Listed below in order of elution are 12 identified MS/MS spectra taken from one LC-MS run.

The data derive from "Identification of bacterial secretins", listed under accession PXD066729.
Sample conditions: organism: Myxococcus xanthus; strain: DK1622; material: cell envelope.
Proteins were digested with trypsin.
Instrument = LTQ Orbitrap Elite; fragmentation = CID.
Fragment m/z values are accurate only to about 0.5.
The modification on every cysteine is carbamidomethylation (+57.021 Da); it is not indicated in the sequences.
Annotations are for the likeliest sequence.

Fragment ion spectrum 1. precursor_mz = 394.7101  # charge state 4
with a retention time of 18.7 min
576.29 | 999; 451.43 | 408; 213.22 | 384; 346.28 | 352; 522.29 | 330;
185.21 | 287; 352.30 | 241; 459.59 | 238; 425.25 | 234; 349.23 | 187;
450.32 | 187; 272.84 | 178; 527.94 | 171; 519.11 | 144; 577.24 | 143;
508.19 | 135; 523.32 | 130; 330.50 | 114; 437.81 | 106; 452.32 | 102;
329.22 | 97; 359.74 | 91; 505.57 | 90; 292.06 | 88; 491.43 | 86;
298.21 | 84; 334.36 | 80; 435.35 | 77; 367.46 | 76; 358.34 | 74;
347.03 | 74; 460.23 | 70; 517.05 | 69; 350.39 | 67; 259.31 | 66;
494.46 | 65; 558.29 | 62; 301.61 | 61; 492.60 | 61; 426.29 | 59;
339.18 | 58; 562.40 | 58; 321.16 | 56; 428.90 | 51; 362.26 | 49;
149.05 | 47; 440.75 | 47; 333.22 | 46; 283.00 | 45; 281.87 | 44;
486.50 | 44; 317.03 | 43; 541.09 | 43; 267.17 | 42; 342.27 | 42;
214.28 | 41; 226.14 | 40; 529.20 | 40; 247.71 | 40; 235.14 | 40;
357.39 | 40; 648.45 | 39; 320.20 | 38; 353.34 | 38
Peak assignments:
425.25 y3
213.22 y3 2+
562.40 y4
459.59 y7 2+
527.94 y8 2+
352.30 y8 3+
522.29 b4
330.50 b5 2+
451.43 b7 2+
508.19 b8 2+
576.29 b9 2+
426.29 y3 isotope
523.32 b4 isotope
Sequence: RVEHHELIHSYR [95%]
Mods: none; Explained intensity: 46%; Bond coverage: 5 of 11; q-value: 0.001; Protein: Deoxynucleoside kinase family protein (MXAN_2591, Q1D963)

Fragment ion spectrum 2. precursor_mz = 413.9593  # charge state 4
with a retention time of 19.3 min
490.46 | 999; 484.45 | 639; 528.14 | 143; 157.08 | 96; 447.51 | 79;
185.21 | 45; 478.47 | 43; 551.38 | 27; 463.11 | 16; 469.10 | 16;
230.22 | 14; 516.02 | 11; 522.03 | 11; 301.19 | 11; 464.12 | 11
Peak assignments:
551.38 y10 2+
447.51 y12 3+
490.46 y13 3+
528.14 y14 3+
185.21 b2
484.45 y13-H2O 3+
157.08 a2 or y1-H2O
Sequence: AIETHATQHGM[+15.9949]SVVR [90%]
Mods: oxidation on M11; Explained intensity: 94%; Bond coverage: 4 of 14; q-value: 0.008; Protein: Methionine aminopeptidase (map, Q1CWM6)

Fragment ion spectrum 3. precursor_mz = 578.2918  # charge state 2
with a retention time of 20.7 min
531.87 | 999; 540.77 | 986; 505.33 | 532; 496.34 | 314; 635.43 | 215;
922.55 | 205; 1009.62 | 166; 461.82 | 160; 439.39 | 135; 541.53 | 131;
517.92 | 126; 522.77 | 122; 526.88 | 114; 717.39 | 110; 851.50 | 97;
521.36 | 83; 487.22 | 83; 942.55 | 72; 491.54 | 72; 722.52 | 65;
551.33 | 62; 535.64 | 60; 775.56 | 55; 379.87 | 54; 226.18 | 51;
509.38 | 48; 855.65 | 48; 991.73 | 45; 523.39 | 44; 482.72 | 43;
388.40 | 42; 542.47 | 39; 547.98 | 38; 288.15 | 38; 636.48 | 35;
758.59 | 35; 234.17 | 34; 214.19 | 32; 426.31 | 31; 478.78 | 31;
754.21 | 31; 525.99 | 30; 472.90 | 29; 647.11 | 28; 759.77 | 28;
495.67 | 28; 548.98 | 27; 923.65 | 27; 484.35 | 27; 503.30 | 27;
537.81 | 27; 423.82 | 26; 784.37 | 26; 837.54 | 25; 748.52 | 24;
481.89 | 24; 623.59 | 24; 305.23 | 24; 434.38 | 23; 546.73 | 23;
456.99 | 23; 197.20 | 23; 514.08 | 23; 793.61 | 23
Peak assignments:
234.17 y3
305.23 y4
434.38 y5
521.36 y6
717.39 y8
942.55 y10
214.19 b2
439.39 b4
635.43 b6
722.52 b7
851.50 b8
922.55 b9
461.82 b9 2+
1009.62 b10
505.33 b10 2+
503.30 y6-H2O
197.20 b2-NH3
496.34 b10-H2O 2+
531.87 b11-H2O 2+
540.77 b11 2+ or y11-H2O 2+
636.48 b6 isotope
923.65 b9 isotope
Sequence: GRPQPVSEASAG [99%]
Mods: none; Explained intensity: 70%; Bond coverage: 7 of 11; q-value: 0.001; Protein: Cytochrome c family protein/iron permease, FTR1 family (MXAN_5946, Q1CZU0)

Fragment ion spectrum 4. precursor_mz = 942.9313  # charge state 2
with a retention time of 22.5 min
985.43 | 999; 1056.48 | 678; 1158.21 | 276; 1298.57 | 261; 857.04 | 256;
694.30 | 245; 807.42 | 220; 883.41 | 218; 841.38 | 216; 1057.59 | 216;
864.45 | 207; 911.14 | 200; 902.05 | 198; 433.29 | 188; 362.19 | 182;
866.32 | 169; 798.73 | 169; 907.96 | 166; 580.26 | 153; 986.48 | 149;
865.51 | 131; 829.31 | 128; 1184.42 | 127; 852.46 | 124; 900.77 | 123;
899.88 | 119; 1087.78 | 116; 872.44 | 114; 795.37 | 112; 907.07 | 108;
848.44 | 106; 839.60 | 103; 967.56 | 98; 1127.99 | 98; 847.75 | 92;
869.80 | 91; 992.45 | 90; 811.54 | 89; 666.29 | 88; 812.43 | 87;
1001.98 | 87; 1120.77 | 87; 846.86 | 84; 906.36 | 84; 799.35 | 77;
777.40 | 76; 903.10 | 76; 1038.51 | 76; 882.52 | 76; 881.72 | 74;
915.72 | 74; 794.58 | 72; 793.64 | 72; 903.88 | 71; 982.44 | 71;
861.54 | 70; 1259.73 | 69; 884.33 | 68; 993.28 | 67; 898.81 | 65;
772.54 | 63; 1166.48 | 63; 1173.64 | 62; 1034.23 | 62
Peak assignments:
362.19 y3
433.29 y4
580.26 y5
694.30 y6
841.38 y7
985.43 y9
1056.48 y10
1184.42 y11
1298.57 y12
807.42 y15 2+
857.04 y16 2+
829.31 b8
1038.51 y10-H2O
1166.48 y11-H2O
882.52 b9-H2O
883.41 b9-NH3
872.44 a9
884.33 b9-NH3 isotope
986.48 y9 isotope
1057.59 y10 isotope
Sequence: ATVSNNNQAGSM[+15.9949]NFANTK [99%]
Mods: oxidation on M12; Explained intensity: 50%; Bond coverage: 11 of 17; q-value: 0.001; Protein: Catalase (katB, Q1D461)

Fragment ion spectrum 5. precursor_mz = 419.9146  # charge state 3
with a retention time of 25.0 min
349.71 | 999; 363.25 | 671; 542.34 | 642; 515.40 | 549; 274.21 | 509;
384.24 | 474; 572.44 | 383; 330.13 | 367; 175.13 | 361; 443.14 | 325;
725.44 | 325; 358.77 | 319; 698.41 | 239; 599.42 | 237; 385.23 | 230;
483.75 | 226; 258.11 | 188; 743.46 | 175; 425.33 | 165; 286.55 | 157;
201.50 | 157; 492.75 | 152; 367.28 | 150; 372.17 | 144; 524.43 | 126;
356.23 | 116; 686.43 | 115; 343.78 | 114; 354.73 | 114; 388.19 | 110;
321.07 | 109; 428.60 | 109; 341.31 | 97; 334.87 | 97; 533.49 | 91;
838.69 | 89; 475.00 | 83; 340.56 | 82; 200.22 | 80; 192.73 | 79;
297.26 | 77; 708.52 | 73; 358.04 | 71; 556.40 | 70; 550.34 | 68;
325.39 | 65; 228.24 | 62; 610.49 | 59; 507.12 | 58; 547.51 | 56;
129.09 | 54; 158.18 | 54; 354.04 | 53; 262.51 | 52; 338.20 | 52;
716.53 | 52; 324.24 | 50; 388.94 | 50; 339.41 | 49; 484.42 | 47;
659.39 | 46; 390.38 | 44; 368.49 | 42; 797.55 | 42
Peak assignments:
175.13 y1
274.21 y2
515.40 y4
572.44 y5
659.39 y6
330.13 y6 2+
716.53 y7
358.77 y7 2+
356.23 b3
599.42 b6
686.43 b7
343.78 b7 2+
743.46 b8
372.17 b8 2+
492.75 b10 2+
158.18 y1-NH3
384.24 y3-H2O
698.41 y7-H2O
556.40 y11-H2O 2+
338.20 b3-H2O
425.33 b4-H2O
524.43 b5-H2O
334.87 b7-H2O 2+
725.44 b8-H2O
363.25 b8-H2O 2+
533.49 b11-H2O 2+
542.34 b5 or b11 2+
Sequence: KNLSVGSGLQVR [99%]
Mods: none; Explained intensity: 60%; Bond coverage: 7 of 11; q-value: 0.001; Protein: Outer membrane protein beta-barrel domain-containing protein (MXAN_7407, Q1CVR0)

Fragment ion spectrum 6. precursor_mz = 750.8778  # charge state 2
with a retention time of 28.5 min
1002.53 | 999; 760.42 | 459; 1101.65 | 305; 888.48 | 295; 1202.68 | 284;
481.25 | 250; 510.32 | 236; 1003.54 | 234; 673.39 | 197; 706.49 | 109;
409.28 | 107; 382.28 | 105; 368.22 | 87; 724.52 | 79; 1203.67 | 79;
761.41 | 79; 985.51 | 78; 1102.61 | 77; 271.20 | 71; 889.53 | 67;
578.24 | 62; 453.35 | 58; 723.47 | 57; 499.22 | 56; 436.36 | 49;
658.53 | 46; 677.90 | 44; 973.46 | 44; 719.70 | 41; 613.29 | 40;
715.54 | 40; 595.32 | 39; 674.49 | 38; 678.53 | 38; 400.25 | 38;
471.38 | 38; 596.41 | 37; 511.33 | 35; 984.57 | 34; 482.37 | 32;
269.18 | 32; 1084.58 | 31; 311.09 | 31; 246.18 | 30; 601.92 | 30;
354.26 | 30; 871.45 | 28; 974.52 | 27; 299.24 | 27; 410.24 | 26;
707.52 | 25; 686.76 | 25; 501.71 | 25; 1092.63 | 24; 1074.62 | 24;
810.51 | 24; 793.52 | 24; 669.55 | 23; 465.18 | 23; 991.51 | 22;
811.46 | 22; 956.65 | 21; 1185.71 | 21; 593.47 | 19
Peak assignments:
246.18 y2
409.28 y3
510.32 y4
673.39 y5
760.42 y6
888.48 y7
1002.53 y8
1101.65 y9
1202.68 y10
601.92 y10 2+
299.24 b4
400.25 b5
613.29 b7
991.51 b10
1092.63 b11
871.45 y7-NH3
984.57 y8-H2O
985.51 y8-NH3
1084.58 y9-NH3
706.49 y13-H2O 2+
382.28 b5-H2O
481.25 b6-H2O
595.32 b7-H2O
723.47 b8-H2O
810.51 b9-H2O
973.46 b10-H2O
1074.62 b11-H2O
271.20 a4
471.38 a6
410.24 y3 isotope
482.37 b6-H2O isotope
511.33 y4 isotope
674.49 y5 isotope
761.41 y6 isotope
889.53 y7 isotope
1003.54 y8 isotope
1102.61 y9 isotope
1203.67 y10 isotope
Sequence: AGGLTVNQSYTYAR [99%]
Mods: none; Explained intensity: 83%; Bond coverage: 9 of 13; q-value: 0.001; Protein: Uncharacterized protein (MXAN_6641, Q1CXW5)

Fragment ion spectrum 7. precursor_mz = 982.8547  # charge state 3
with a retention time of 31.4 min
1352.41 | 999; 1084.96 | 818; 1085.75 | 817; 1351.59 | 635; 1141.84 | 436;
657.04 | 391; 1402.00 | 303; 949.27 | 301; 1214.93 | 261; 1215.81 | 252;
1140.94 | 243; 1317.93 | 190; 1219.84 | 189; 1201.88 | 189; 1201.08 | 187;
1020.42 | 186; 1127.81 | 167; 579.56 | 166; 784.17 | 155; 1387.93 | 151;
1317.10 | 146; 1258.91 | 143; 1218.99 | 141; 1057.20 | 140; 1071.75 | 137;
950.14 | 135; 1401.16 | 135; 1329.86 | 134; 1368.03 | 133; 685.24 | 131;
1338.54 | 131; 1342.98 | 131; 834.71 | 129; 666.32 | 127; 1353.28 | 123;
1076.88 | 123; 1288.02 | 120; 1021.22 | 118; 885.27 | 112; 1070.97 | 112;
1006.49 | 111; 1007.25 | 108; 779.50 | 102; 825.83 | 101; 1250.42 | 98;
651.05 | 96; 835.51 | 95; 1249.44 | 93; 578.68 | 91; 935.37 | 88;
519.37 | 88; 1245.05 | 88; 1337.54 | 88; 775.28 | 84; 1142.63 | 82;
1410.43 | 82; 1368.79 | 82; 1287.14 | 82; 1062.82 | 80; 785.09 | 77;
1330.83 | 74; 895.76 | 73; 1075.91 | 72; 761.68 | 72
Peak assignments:
519.37 y5
666.32 y6
779.50 y7
895.76 y18 2+
1218.99 y25 2+
1317.10 y27 2+
579.56 b12 2+
685.24 b15 2+
784.17 b17 2+
834.71 b18 2+
885.27 b19 2+
949.27 b20 2+
1020.42 b22 2+
1084.96 b23 2+
1214.93 b25 2+
1287.14 b27 2+
1351.59 b28 2+
Sequence: GRTPVPARPPGAPGGPTTTQAAELFSGEVK [99%]
Mods: none; Explained intensity: 31%; Bond coverage: 14 of 29; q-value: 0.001; Protein: General secretion pathway protein D (gspD, Q1D9E0)

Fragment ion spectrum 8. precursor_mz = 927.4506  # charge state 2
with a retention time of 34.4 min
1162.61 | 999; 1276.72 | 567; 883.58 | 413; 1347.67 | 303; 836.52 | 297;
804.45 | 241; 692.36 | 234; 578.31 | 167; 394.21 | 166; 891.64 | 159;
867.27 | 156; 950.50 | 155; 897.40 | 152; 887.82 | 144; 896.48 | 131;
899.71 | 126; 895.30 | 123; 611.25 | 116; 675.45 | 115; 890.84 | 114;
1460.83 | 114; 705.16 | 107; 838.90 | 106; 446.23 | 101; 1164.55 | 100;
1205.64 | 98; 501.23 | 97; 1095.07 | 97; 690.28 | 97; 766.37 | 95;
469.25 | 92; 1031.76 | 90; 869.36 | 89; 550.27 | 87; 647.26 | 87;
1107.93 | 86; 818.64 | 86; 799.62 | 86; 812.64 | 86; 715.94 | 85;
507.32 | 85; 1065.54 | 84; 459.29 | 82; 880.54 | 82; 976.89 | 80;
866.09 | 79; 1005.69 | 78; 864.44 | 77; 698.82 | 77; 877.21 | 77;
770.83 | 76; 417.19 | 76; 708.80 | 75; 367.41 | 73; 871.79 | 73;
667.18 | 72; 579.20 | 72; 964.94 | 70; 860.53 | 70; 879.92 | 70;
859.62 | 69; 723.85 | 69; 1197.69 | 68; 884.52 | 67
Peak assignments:
836.52 y8
950.50 y9
1065.54 y10
1162.61 y11
1276.72 y12
1347.67 y13
1460.83 y14
804.45 y15 2+
394.21 b3
507.32 b4
578.31 b5
692.36 b6
675.45 b6-NH3
550.27 a5
579.20 b5 isotope
Sequence: M[+15.9949]VFLANPDNPTGTAFSR [99%]
Mods: oxidation on M1; Explained intensity: 43%; Bond coverage: 8 of 16; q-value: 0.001; Protein: Histidinol-phosphate aminotransferase (hisC, Q1D556)

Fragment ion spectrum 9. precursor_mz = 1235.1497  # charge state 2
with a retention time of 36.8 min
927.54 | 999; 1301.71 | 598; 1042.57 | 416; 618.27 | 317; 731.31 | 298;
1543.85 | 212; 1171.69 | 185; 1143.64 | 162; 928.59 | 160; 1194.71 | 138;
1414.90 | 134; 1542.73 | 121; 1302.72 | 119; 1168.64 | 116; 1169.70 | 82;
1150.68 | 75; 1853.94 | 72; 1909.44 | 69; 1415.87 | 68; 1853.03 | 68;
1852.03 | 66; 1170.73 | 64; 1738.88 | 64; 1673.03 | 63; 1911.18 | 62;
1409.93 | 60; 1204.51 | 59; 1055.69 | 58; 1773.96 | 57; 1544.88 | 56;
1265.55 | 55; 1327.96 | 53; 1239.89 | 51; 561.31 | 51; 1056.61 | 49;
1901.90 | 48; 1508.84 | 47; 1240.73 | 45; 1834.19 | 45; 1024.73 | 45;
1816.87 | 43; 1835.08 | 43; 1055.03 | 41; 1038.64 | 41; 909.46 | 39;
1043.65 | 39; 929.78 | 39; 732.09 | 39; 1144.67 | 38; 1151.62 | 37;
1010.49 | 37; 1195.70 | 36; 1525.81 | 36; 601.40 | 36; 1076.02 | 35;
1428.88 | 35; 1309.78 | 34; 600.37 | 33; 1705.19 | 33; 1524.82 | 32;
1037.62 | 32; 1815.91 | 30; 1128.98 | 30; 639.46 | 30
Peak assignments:
561.31 y5
618.27 y6
731.31 y7
927.54 y9
1042.57 y10
1143.64 y11
1301.71 y13
1414.90 y14
1543.85 y15
1773.96 y17
1901.90 y18
1055.69 b9
1168.64 b10
1542.73 b14
1738.88 b16
1852.03 b17
600.37 y6-H2O
601.40 y6-NH3
909.46 b8-NH3
1037.62 b9-H2O
1038.64 b9-NH3
1150.68 b10-H2O
1309.78 b12-NH3
1524.82 b14-H2O
928.59 y9 isotope
1043.65 y10 isotope
1056.61 b9 isotope
1144.67 y11 isotope
1169.70 b10 isotope
1302.72 y13 isotope
1415.87 y14 isotope
1544.88 y15 isotope
1853.03 b17 isotope
Sequence: LVINQQTEEIASTDPVLGPTTSR [99%]
Mods: none; Explained intensity: 74%; Bond coverage: 11 of 22; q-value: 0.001; Protein: General secretion pathway protein D (gspD, Q1D9E0)

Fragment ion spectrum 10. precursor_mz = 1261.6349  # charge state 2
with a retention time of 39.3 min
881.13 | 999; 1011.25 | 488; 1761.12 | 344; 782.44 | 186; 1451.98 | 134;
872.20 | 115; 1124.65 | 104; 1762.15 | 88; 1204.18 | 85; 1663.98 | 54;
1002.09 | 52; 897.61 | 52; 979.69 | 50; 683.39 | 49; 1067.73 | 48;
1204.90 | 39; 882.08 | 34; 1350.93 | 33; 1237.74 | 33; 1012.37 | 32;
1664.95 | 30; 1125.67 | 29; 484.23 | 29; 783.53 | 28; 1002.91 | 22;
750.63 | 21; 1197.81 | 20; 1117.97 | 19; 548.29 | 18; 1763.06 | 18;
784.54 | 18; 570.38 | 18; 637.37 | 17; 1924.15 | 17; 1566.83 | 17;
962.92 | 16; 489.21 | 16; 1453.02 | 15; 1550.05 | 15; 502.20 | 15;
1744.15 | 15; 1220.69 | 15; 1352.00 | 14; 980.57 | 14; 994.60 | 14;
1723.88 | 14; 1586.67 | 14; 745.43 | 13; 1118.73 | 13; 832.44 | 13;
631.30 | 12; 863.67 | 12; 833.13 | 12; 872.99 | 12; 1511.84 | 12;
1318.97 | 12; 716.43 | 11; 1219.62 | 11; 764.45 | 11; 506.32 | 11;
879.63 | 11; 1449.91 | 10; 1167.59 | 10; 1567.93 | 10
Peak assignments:
683.39 y6
782.44 y7
897.61 y8
1124.65 y10
1237.74 y11
1350.93 y12
1451.98 y13
1663.98 y15
1761.12 y16
881.13 y16 2+
1011.25 y18 2+
1067.73 y19 2+
1204.18 y22 2+
872.20 y16-H2O 2+
1002.09 y18-H2O 2+
484.23 b5-H2O
783.53 y7 isotope
1125.67 y10 isotope
1352.00 y12 isotope
1453.02 y13 isotope
1664.95 y15 isotope
1762.15 y16 isotope
Sequence: DGDTIPYPPDTIIINDVGSNIHR [99%]
Mods: none; Explained intensity: 81%; Bond coverage: 12 of 22; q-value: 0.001; Protein: General secretion pathway protein D (gspD, Q1D9E0)

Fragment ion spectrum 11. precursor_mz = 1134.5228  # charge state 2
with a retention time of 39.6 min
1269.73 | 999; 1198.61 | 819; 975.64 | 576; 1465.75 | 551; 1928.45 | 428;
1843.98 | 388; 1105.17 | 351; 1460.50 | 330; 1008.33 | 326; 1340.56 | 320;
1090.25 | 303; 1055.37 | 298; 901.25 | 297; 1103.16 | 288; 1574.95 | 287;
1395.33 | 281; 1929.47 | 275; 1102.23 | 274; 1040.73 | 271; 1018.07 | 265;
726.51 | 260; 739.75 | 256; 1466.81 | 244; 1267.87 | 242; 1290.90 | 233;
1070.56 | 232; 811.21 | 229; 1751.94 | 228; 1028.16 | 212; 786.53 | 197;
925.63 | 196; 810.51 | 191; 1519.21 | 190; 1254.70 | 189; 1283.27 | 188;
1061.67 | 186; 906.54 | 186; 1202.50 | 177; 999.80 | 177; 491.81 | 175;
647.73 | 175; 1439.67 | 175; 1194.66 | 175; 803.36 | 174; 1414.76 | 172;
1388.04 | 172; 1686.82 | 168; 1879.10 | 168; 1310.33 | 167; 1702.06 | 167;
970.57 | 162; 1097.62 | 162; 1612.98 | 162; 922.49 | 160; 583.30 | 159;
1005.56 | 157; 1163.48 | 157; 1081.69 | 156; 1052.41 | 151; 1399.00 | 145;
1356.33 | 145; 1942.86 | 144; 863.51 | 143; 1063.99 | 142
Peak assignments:
739.75 y6
925.63 y8
1040.73 y9
1198.61 y11
1269.73 y12
1465.75 y14
1751.94 y17
975.64 y19 2+
803.36 b8
999.80 b10
1070.56 b11
1414.76 b15
786.53 b8-NH3
1466.81 y14 isotope
Sequence: FGNPTGDNPVASADADFQAFAR [90%]
Mods: none; Explained intensity: 32%; Bond coverage: 9 of 21; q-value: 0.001; Protein: Outer membrane protein beta-barrel domain-containing protein (MXAN_5809, Q1D077)

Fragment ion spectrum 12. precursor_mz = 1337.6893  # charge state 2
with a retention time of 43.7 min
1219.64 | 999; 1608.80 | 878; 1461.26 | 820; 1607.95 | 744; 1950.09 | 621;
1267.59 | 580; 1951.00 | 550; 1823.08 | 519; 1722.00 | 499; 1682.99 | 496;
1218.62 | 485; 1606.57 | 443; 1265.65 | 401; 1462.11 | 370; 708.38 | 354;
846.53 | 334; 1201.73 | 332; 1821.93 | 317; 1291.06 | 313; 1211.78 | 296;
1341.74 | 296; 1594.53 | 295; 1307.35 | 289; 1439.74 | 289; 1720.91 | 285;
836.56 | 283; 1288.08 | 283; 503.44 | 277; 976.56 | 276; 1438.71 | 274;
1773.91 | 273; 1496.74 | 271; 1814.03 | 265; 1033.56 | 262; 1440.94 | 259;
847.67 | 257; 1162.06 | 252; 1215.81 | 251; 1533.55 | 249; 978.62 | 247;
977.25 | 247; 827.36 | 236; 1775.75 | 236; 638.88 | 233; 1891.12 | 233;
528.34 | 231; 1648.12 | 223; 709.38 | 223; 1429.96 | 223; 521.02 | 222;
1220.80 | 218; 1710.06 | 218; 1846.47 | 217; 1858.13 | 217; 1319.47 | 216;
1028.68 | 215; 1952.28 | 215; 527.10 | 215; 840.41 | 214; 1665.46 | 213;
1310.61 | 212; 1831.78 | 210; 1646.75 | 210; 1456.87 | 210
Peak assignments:
503.44 y4
846.53 y7
1218.62 y11
1607.95 y14
1720.91 y15
1821.93 y16
1950.09 y18
1456.87 b14
708.38 b7-NH3
836.56 b9-NH3
1439.74 b14-NH3
1496.74 b15-NH3
1608.80 y14 isotope
1951.00 y18 isotope
Sequence: NVQANVVGATIFLEGSVESQQDLQK [90%]
Mods: none; Explained intensity: 28%; Bond coverage: 7 of 24; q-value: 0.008; Protein: Protein transporter, outer bacterial membrane secretin (Secretin) family (MXAN_3106, Q1D7R4)